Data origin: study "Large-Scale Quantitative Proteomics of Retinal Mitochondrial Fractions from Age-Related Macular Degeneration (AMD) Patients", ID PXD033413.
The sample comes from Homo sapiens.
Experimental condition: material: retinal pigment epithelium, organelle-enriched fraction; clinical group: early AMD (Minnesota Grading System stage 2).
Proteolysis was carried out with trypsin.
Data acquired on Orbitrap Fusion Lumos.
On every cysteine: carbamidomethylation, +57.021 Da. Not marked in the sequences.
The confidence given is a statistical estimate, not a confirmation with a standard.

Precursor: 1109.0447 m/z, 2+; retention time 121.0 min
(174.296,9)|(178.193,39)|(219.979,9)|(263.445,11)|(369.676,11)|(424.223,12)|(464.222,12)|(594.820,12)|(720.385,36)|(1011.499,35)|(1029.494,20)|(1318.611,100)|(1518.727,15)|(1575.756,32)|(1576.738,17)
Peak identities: 1318.611 [y(12)], 1518.727 [y(14)], 1575.756 [y(15)], 424.223 [b(5)-H2O]
Possible sequences:
#1 VTSGPSLGSLPPAAMESMESLR (about even)